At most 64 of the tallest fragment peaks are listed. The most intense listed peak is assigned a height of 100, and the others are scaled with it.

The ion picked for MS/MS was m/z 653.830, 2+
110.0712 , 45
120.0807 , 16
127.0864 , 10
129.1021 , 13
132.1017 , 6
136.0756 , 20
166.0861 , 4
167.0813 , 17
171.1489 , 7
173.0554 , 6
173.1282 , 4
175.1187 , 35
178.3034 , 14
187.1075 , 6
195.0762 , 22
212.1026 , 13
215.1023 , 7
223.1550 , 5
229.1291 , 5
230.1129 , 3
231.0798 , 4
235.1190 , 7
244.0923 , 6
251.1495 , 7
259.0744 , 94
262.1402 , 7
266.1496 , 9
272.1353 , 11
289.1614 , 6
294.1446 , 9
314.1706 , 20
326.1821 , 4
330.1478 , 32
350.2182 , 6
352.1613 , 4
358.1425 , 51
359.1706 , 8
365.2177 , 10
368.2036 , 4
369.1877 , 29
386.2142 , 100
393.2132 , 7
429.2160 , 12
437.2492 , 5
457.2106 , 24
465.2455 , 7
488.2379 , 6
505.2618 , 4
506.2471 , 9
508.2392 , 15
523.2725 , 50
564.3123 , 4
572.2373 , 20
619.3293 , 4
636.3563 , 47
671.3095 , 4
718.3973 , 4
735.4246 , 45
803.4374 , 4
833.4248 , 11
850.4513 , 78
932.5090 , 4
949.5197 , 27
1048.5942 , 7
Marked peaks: y3 386.2142, b2 259.0744, y7 850.4513, b3 358.1425, y4 523.2725, y5 636.3563, immonium H 110.0712, y6 735.4246, y1 175.1187, a3 330.1478, y3-NH3 369.1877, y8 949.5197, b4 457.2106, b2-CH4SO 195.0762, b5 572.2373, VVD internal 314.1706, b5-CH4SO 508.2392, PN internal 212.1026, a4 429.2160, y2-NH3 272.1353, y7-NH3 833.4248, y4-NH3 506.2471, b3-CH4SO 294.1446, VD internal 215.1023, b4-CH4SO 393.2132, y9 1048.5942, DVLH internal 465.2455, HP internal 235.1190, LH internal 251.1495, VLH internal 350.2182, y2 289.1614, VD-CO internal 187.1075, LH-CO internal 223.1550, y4-H2O 505.2618, b6 671.3095, y3-H2O 368.2036, a2 231.0798, y5-NH3 619.3293, y6-NH3 718.3973
Interpretation: (-17.03)-QM(+15.99)VVDVLHPNR (0.99)
Modified residues: cyclisation to pyroglutamate on the N-terminus and oxidation on M2; Elemental formula: C56H91N17O17S; Share of listed intensity explained: 82%; Species: Scylla paramamosain; Observed mass: 1305.645 Da

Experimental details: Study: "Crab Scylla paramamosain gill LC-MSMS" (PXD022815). Taxon: Scylla paramamosain. The digestion used trypsin. How were the spectra acquired? On Orbitrap Fusion Lumos, using HCD.